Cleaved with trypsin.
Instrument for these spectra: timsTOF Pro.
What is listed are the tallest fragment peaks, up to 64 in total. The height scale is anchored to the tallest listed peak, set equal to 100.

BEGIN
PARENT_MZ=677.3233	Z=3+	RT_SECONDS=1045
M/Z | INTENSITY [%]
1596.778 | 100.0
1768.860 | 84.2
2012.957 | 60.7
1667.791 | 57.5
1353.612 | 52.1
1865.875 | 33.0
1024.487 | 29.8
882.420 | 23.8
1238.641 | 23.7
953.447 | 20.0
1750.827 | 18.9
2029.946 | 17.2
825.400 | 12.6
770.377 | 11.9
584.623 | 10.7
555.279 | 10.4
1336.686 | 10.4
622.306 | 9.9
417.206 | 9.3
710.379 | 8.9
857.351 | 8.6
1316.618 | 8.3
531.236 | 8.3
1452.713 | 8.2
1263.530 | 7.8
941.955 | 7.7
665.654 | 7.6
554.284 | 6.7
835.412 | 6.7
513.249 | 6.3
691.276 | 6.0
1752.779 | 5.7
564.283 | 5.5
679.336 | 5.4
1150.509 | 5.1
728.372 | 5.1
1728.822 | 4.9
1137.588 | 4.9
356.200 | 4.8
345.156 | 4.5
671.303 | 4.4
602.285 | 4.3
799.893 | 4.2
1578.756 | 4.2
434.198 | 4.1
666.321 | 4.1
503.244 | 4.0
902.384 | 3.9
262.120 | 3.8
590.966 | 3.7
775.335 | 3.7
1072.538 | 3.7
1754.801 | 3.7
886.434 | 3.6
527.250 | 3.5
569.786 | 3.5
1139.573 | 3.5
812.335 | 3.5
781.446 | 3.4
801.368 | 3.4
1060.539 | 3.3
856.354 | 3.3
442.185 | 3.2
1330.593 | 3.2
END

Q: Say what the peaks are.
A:
554.284 y4
710.379 y6 +GV
825.400 y7 +D
882.420 y8 +G
953.447 y9 +A
1024.487 y10 +A
1137.588 y11 +I
1238.641 y12 +T
1452.713 y14 +DV
770.377 y15++ +S
1596.778 y16 +G
1667.791 y17 +A
1768.860 y18 +T
941.955 y19++ +N
262.120 b2 +FN
434.198 b4 +TA
1578.756 y16-H2O
1750.827 y18-H2O
1865.875 y19-NH3
345.156 b3-H2O
775.335 b8-NH3

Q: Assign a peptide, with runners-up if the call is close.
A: FNTAGSDVTIAAGDGVHQNR (99%)

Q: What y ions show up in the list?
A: y4, y6, y7, y8, y9, y10, y11, y12, y14, y15, y16, y17, y18 and y19.

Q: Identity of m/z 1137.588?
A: The ion y11 gives the peak at m/z 1137.588; it corresponds to the last 11 residues (IAAGDGVHQNR), charge 1+.